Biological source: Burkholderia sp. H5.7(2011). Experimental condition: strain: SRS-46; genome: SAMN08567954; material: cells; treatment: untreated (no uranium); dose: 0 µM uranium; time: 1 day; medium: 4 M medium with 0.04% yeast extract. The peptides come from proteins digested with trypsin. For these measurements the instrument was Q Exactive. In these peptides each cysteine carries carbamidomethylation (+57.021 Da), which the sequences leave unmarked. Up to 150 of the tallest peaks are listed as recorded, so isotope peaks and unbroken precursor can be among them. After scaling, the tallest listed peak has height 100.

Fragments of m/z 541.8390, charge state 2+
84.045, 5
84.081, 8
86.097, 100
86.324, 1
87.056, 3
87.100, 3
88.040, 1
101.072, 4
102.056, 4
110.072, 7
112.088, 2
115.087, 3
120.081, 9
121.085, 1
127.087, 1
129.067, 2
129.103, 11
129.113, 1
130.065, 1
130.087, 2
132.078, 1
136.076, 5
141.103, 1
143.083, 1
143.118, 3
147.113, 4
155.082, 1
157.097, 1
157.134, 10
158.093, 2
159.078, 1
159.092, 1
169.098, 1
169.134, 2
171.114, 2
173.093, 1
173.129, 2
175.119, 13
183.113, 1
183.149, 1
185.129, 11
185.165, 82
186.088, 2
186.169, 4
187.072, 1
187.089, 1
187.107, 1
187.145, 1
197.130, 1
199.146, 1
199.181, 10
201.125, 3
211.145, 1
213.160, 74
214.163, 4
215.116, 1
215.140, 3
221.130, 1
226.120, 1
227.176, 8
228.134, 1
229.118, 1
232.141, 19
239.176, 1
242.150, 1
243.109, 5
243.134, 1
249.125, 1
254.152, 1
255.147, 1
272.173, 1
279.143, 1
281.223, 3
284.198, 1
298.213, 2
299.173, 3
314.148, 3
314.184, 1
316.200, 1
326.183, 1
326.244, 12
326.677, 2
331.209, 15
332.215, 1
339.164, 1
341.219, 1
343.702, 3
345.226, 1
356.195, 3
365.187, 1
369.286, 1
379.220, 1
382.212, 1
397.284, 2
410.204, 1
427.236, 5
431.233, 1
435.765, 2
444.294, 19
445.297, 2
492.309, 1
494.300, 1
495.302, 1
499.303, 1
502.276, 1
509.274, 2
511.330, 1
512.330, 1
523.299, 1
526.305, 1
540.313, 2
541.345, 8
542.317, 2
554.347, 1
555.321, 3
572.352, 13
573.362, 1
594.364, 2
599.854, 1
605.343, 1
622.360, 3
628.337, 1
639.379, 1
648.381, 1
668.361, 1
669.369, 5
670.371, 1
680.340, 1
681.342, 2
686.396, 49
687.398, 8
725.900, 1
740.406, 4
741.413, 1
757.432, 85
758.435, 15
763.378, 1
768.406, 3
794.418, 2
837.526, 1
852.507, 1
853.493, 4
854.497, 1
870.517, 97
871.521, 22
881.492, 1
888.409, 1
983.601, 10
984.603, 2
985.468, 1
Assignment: VLLANQLVGR - firm
Formula: C48H87N15O13; Theoretical neutral mass: 1081.6608 Da; Precursor error: +2.5 ppm; Matched intensity: 85%; Backbone bonds with an ion: 9 of 9; Residues the ladder does not order: none
Peak labels: 175.119 = y1; 232.141 = y2; 331.209 = y3; 444.294 = y4; 572.352 = y5; 686.396 = y6; 343.702 = y6++; 757.432 = y7; 379.220 = y7++; 870.517 = y8; 435.765 = y8++; 983.601 = y9; 492.309 = y9++; 213.160 = b2; 326.244 = b3; 397.284 = b4; 511.330 = b5; 639.379 = b6; 158.093 = y1-NH3; 215.116 = y2-NH3; 314.184 = y3-NH3; 555.321 = y5-NH3; 669.369 = y6-NH3; 740.406 = y7-NH3; 853.493 = y8-NH3; 494.300 = b5-NH3; 622.360 = b6-NH3; 185.165 = a2; 369.286 = a4; 129.103 = internal VG-CO; 157.097 = internal VG; 157.134 = internal LA-CO; 185.129 = internal LA; 186.088 = internal AN; 199.181 = internal LL-CO; 227.176 = internal LL; 242.150 = internal QL; 243.109 = internal NQ; 298.213 = internal LLA; 299.173 = internal LAN; 314.148 = internal ANQ; 341.219 = internal QLV; 356.195 = internal NQL; 84.045 = immonium Q-NH3; 86.097 = immonium L/I; 87.056 = immonium N; 101.072 = immonium Q; 112.088 = immonium R-NH3; 129.113 = immonium R; 87.100 = immonium L/I M+1; 186.169 = a2 M+1; 187.089 = internal AN M+1; 214.163 = b2 M+1; 332.215 = y3 M+1; 445.297 = y4 M+1; 670.371 = y6-NH3 M+1; 687.398 = y6 M+1; 741.413 = y7-NH3 M+1; 758.435 = y7 M+1; 854.497 = y8-NH3 M+1; 871.521 = y8 M+1; 984.603 = y9 M+1